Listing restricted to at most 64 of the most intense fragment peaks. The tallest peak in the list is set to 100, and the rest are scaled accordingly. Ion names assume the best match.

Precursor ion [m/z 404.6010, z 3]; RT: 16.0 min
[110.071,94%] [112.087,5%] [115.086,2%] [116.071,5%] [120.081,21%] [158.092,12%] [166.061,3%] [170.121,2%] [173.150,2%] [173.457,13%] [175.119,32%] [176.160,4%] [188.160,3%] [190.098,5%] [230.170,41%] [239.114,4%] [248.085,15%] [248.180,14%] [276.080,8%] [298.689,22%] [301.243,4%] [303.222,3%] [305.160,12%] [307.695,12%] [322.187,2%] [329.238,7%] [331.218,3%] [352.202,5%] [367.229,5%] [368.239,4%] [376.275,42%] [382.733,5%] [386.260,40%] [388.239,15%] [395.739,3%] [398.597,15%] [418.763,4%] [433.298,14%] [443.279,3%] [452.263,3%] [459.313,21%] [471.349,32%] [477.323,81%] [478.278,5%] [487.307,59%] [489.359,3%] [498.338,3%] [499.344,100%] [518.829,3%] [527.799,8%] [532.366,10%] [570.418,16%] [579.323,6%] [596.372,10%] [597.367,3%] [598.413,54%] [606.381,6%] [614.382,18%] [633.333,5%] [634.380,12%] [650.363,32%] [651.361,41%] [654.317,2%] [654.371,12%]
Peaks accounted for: {"376.275": "y1", "477.323": "y2", "614.382": "y3", "307.695": "y3^2+", "329.238": "b1", "386.260": "b2", "499.344": "b3", "598.413": "b4", "368.239": "b5^2+", "418.763": "b6^2+", "459.313": "y2-H2O", "596.372": "y3-H2O", "298.689": "y3-H2O^2+", "301.243": "a1", "471.349": "a3", "570.418": "a4", "398.597": "precursor-H2O^3+", "239.114": "internal HT", "110.071": "H immonium", "230.170": "intact tag"}
Assignment: [TMT6plex]-VGLVHTK[TMT6plex]
Estimated confidence: 99%
Formula: C50[13C]8H100N12[15N]2O13 | Calculated mass: 1210.7803 Da | Explained intensity: 59% | Backbone bonds with an ion: 6 of 6 | From protein: SH3 domain-binding protein 4 (SH3BP4, Q9P0V3) | Protein's organism: Homo sapiens

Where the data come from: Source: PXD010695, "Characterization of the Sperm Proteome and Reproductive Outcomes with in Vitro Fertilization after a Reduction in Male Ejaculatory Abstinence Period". The specimen is from Homo sapiens. Sample conditions: material: sperm from semen; clinical group: normal. Proteolysis was carried out with trypsin. Fragmentation by HCD; spectra measured on Orbitrap Fusion.